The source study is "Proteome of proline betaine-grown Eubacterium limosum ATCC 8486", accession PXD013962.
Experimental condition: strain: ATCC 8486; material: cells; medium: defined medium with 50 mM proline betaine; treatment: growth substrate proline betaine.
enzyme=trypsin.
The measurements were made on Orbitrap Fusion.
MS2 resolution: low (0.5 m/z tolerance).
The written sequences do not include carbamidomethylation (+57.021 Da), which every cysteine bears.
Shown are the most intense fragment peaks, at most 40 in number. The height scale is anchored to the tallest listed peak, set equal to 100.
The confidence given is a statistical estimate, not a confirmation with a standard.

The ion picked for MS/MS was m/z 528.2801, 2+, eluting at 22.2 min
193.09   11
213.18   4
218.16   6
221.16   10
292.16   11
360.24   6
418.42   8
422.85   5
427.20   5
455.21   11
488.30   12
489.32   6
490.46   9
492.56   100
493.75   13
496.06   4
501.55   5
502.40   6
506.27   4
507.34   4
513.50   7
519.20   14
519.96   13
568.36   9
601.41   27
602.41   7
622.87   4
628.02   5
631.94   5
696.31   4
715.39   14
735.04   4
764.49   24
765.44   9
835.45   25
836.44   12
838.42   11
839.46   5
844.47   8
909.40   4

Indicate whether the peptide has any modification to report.
No modifications to list.

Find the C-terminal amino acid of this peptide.
Lysine (K)

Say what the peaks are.
y2 +AK 218.16
y4 +AA 360.24
y5 +Q 488.30
y6 +I 601.41
y7 +Y 764.49
y8 +A 835.45
y8++ 418.42
b2 +GY 221.16
b3 +A 292.16
b4 +Y 455.21
b5 +I 568.36
b6 +Q 696.31
b8 +AA 838.42
b9 +A 909.40
a2 193.09
a4 427.20
precursor-H2O++ 519.20
y6 isotope 602.41
y7 isotope 765.44
y8 isotope 836.44
b8 isotope 839.46

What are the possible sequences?
GYAYIQAAAK [very high]

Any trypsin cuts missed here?
The peptide contains none.

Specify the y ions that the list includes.
y2, y4, y5, y6, y7 and y8.